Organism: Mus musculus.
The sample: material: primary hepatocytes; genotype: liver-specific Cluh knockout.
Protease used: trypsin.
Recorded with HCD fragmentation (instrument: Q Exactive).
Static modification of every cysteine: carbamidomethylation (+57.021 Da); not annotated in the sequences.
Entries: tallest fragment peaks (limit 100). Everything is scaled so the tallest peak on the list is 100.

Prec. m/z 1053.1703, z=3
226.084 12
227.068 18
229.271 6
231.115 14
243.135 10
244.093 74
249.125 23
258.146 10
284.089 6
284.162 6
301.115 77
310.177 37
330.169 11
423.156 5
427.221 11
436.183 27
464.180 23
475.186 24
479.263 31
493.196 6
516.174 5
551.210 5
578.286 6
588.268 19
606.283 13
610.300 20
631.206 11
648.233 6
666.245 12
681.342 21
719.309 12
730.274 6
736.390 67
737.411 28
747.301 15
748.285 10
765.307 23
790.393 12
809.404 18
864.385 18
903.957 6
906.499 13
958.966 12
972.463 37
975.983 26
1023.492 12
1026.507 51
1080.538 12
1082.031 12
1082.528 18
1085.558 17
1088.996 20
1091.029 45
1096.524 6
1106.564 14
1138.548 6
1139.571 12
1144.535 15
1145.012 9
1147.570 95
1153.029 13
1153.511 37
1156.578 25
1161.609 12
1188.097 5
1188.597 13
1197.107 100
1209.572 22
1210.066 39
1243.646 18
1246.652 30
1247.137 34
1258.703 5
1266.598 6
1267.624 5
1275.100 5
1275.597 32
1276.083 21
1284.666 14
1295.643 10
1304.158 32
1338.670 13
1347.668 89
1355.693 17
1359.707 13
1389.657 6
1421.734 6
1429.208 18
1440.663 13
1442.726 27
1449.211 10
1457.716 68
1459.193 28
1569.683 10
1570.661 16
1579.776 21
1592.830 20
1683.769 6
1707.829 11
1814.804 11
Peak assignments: 479.263 = y4; 610.300 = y5 +M; 681.342 = y6 +A; 809.404 = y7 +Q; 972.463 = y8 +Y; 1085.558 = y9 +L; 1156.578 = y10 +A; 1284.666 = y11 +Q; 1355.693 = y12 +A; 1442.726 = y13 +S; 1579.776 = y14 +H; 790.393 = y14^2; 1707.829 = y15 +Q; 903.957 = y16^2 +V; 975.983 = y18^2 +GS; 1026.507 = y19^2 +T; 1091.029 = y20^2 +E; 1147.570 = y21^2 +L; 1197.107 = y22^2 +V; 1246.652 = y23^2 +V; 1304.158 = y24^2 +D; 1347.668 = y25^2 +S; 1429.208 = y26^2 +Y; 1457.716 = y27^2 +G; 244.093 = b2 +DQ; 301.115 = b3 +G; 464.180 = b4 +Y; 551.210 = b5 +S; 666.245 = b6 +D; 765.307 = b7 +V; 864.385 = b8 +V; 258.146 = y2-NH3; 1139.571 = y10-NH3; 1267.624 = y11-NH3; 1338.670 = y12-NH3; 1082.031 = y20-H2O^2; 1082.528 = y20-NH3^2; 1138.548 = y21-H2O^2; 1188.097 = y22-H2O^2; 1188.597 = y22-NH3^2; 1295.643 = y24-NH3^2; 1449.211 = y27-NH3^2; 226.084 = b2-H2O; 227.068 = b2-NH3; 284.089 = b3-NH3; 648.233 = b6-H2O; 747.301 = b7-H2O; 748.285 = b7-NH3; 436.183 = a4; 243.135 = int(LE); 423.156 = int(GYSD)
ID: DQGYSDVVLETGSVQHSAQALYQAMGFQK
Confidence in the match: secure, 99%
Modifications: none
Theoretical neutral mass: 3156.4822 Da
Matched intensity: 62%
Bond coverage: 23 of 28
Residues whose order the peaks leave open: D1-Q2, G12-S13, G26-K29